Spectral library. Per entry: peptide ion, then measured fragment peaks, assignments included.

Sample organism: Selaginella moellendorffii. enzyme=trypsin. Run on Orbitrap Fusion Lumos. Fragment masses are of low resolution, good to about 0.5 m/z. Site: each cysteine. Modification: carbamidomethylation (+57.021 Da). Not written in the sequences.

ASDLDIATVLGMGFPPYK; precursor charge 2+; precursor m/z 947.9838
```
(504.4 381) [y4],
(796.4 119),
(823.2 148),
(840.9 151),
(845.6 131),
(847.7 214),
(852.0 160),
(854.4 194),
(867.5 151),
(868.6 145),
(875.4 223),
(882.1 142),
(882.9 138),
(888.1 256),
(893.0 157),
(896.6 546) [y8],
(897.7 236) [y8 iso1],
(898.9 218),
(908.1 161),
(912.8 119) [y17^2+],
(915.7 215),
(916.7 125),
(917.4 116),
(918.6 164),
(920.8 280),
(922.3 223),
(923.9 271),
(927.6 171),
(929.8 999),
(930.6 502),
(931.6 122),
(934.3 397),
(935.4 257),
(936.2 282),
(937.9 177),
(939.3 135) [prec-H2O^2+],
(981.6 230),
(982.8 162),
(999.8 151) [b10],
(1004.4 111),
(1009.7 500) [y9],
(1010.8 160) [y9 iso1],
(1021.6 163),
(1033.4 133),
(1058.4 117),
(1092.1 122),
(1108.7 137) [y10],
(1126.0 155),
(1133.8 139),
(1136.8 136),
(1187.8 169) [b12],
(1192.6 145),
(1199.7 167),
(1210.1 231),
(1233.0 133),
(1244.1 113),
(1244.9 128) [b13],
(1257.0 118),
(1281.0 227) [y12],
(1282.0 163) [y12 iso1],
(1316.8 207),
(1374.1 301),
(1392.0 518) [b14],
(1393.1 130) [b14 iso1]
```
Assignment confidence: 99%

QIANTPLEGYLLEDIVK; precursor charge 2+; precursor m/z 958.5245
```
(504.5 70),
(505.5 78),
(511.4 121) [b5-NH3],
(528.5 81) [b5],
(695.2 122) [y12^2+],
(716.6 83) [y6],
(745.6 148) [y13^2+],
(764.0 145),
(779.1 78),
(793.5 125),
(820.9 125),
(829.8 142) [y7],
(834.1 112),
(847.6 101),
(850.0 134),
(851.1 84),
(852.5 83),
(853.2 78),
(867.7 83) [b8],
(887.4 72),
(894.8 75) [y16^2+],
(914.7 77),
(915.9 82),
(917.7 103),
(919.6 70),
(924.8 79) [b9],
(926.0 70),
(927.0 77),
(931.2 71),
(933.1 108),
(936.5 105),
(937.5 91),
(938.2 110),
(939.5 168),
(940.8 990),
(941.7 304),
(942.5 164),
(945.9 180),
(947.4 101),
(949.7 494) [prec-H2O^2+],
(950.3 210),
(1027.9 95),
(1028.7 82),
(1049.8 278) [y9],
(1050.7 207) [y9 iso1],
(1096.0 73),
(1101.5 127),
(1109.9 155),
(1110.9 189),
(1123.2 80),
(1128.6 70),
(1178.9 217) [y10],
(1179.8 86) [y10 iso1],
(1181.0 82),
(1230.6 85),
(1292.1 104),
(1389.0 999) [y12],
(1390.1 501) [y12 iso1],
(1391.9 81),
(1410.9 102),
(1412.0 97),
(1490.2 102) [y13],
(1604.1 120) [y14],
(1675.3 199) [y15]
```
Assignment confidence: 99%

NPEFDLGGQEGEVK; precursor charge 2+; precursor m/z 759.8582
```
(328.2 110),
(432.4 143) [y4],
(488.3 118) [b4],
(561.4 108) [y5],
(603.5 148) [b5],
(620.1 107),
(651.0 106),
(655.3 173),
(665.2 93),
(668.6 97),
(670.7 92),
(672.3 236),
(681.6 95),
(698.7 247),
(699.4 240) [b6-NH3],
(703.1 408) [y13^2+],
(706.8 276),
(716.4 305) [b6],
(717.3 130) [b6 iso1],
(720.3 103),
(724.4 270),
(727.0 237),
(728.5 276) [y7-H2O],
(729.6 204),
(732.7 140),
(733.6 441),
(737.3 96),
(738.5 126),
(739.9 152),
(741.4 841),
(742.5 999),
(743.4 307),
(745.2 296),
(746.4 333) [y7],
(748.3 246),
(748.9 170),
(750.2 429),
(751.1 877) [prec-H2O^2+],
(752.3 160),
(786.8 179),
(800.9 165),
(803.6 591) [y8],
(804.5 251) [y8 iso1],
(839.7 97),
(878.1 94),
(900.6 142),
(906.8 94),
(916.7 398) [y9],
(917.8 295) [y9 iso1],
(958.7 133) [b9],
(963.8 373),
(964.5 113),
(1015.2 124),
(1031.7 394) [y10],
(1149.6 277),
(1161.7 90) [y11-NH3],
(1178.9 428) [y11],
(1179.8 122) [y11 iso1],
(1242.0 90),
(1273.8 124) [b12],
(1307.9 131) [y12],
(1319.8 98),
(1372.8 217) [b13],
(1374.4 111)
```
Assignment confidence: 99%

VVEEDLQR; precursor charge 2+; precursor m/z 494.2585
```
(171.2 77) [a2],
(199.2 121) [b2],
(248.3 41),
(252.2 75),
(303.2 24) [y2],
(328.3 51) [b3],
(347.3 33),
(386.4 51),
(393.3 39),
(395.2 81) [y6^2+],
(400.6 25),
(402.4 106),
(416.2 32),
(421.2 39),
(442.1 23),
(444.9 47),
(451.0 64),
(457.4 31) [b4],
(458.6 27),
(476.2 103),
(477.0 87),
(482.0 47),
(484.8 445),
(485.6 835) [prec-H2O^2+],
(486.7 32),
(487.9 26),
(531.5 56) [y4],
(546.5 25),
(592.4 92),
(593.5 53),
(613.5 28),
(622.6 38),
(623.6 26),
(660.5 138) [y5],
(661.5 54) [y5 iso1],
(674.6 26),
(675.5 89),
(676.5 34),
(685.5 32) [b6],
(700.5 35),
(702.6 26),
(735.6 202),
(736.7 118),
(737.6 25),
(739.6 87),
(740.6 56),
(758.7 33),
(771.6 31) [y6-H2O],
(775.6 27),
(784.6 25),
(789.5 999) [y6],
(790.5 316) [y6 iso1],
(803.6 53),
(804.5 45),
(813.6 52) [b7],
(822.7 28),
(823.6 32),
(840.6 62),
(841.7 40),
(849.7 334),
(850.7 204),
(851.7 40),
(860.6 62),
(888.6 46) [y7]
```
Assignment confidence: 99%

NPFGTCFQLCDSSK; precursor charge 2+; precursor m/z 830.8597
```
(596.3 246) [y5],
(671.4 120),
(700.5 203),
(709.4 199) [y6],
(716.6 184),
(721.8 125),
(724.5 138),
(725.4 262) [y12^2+],
(727.0 142),
(728.1 118),
(741.1 184),
(765.2 203),
(771.6 390),
(774.3 880) [y13^2+],
(775.1 195),
(776.2 139),
(777.4 137),
(789.9 220),
(795.2 127),
(797.8 155),
(798.7 340),
(799.8 320),
(803.7 149),
(804.8 203),
(805.9 131),
(808.1 299),
(809.1 196),
(810.1 136),
(810.8 140),
(811.9 134),
(812.8 659),
(813.5 628),
(814.6 136),
(815.5 180),
(816.4 175),
(817.5 231),
(818.9 445),
(819.6 189),
(820.9 446),
(821.9 515) [prec-H2O^2+],
(822.6 326),
(857.4 119),
(872.7 136),
(884.8 310),
(930.4 121),
(970.8 124),
(972.7 121),
(984.5 269) [y8],
(985.5 151) [y8 iso1],
(988.4 242),
(996.6 140),
(1002.5 126),
(1004.5 131),
(1049.9 138),
(1063.8 140),
(1113.8 120),
(1144.7 331) [y9],
(1216.0 999),
(1217.0 263),
(1245.7 192) [y10],
(1260.9 437),
(1261.9 258),
(1302.8 493) [y11],
(1303.9 403) [y11 iso1]
```
Assignment confidence: 99%